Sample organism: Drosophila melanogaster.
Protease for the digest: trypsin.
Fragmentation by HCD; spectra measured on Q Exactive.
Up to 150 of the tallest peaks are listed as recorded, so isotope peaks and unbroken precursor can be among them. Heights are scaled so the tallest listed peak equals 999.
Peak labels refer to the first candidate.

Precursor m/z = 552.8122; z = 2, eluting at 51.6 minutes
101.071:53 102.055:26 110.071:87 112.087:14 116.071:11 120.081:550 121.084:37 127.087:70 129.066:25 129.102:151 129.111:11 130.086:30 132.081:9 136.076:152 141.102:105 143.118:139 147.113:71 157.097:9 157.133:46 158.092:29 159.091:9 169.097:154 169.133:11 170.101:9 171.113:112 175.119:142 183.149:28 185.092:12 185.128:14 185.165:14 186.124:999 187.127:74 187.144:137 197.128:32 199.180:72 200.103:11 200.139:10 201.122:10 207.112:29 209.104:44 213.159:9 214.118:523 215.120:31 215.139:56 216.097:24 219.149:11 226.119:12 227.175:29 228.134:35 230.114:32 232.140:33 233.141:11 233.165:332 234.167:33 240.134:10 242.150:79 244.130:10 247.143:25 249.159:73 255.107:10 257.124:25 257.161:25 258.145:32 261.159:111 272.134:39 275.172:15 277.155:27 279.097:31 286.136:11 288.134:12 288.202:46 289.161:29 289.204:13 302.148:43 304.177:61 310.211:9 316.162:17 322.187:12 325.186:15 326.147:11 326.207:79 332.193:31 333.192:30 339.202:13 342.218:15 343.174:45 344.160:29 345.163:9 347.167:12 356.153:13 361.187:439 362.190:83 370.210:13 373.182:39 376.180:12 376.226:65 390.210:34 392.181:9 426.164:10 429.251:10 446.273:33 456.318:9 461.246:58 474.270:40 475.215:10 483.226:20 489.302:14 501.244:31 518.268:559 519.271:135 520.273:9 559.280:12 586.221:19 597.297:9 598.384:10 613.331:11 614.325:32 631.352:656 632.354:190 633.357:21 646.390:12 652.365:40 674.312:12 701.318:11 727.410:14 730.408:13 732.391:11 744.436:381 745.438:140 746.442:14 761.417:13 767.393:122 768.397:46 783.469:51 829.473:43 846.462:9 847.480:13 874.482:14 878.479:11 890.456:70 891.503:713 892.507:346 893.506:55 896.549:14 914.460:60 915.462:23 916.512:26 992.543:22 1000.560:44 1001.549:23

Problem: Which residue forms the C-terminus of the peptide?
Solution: That is arginine (R).

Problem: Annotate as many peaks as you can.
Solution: 175.12 -> y1+ +R | 289.16 -> y2+ +N | 390.21 -> y3+ +T | 461.25 -> y4+ +A | 518.27 -> y5+ +G | 631.35 -> y6+ +I | 744.44 -> y7+ +I | 891.50 -> y8+ +F | 214.12 -> b2+ +NV | 361.19 -> b3+ +F | 474.27 -> b4+ +I | 158.09 -> y1-NH3+ | 272.13 -> y2-NH3+ | 373.18 -> y3-NH3+ | 501.24 -> y5-NH3+ | 614.33 -> y6-NH3+ | 727.41 -> y7-NH3+ | 874.48 -> y8-NH3+ | 343.17 -> b3-H2O+ | 344.16 -> b3-NH3+ | 186.12 -> a2+ | 446.27 -> a4+ | 101.07 -> int. GA-CO | 129.07 -> int. GA | 143.12 -> int. IG-CO | 171.11 -> int. IG | 199.18 -> int. II-CO | 216.10 -> int. TN | 219.15 -> int. VF-CO | 227.18 -> int. II | 230.11 -> int. GAT | 233.17 -> int. FI-CO | 242.15 -> int. IGA | 247.14 -> int. VF | 261.16 -> int. FI | 112.09 -> immonium R-NH3 | 120.08 -> immonium F | 121.08 -> immonium F isotope | 187.13 -> a2+ isotope | 215.12 -> b2+ isotope | 234.17 -> int. FI-CO isotope | 345.16 -> b3-NH3+ isotope | 362.19 -> b3+ isotope | 519.27 -> y5+ isotope | 520.27 -> y5+ 2nd isotope | 632.35 -> y6+ isotope | 633.36 -> y6+ 2nd isotope | 745.44 -> y7+ isotope | 746.44 -> y7+ 2nd isotope | 892.51 -> y8+ isotope | 893.51 -> y8+ 2nd isotope

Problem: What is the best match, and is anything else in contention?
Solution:
  NVFIIGATNR (0.99)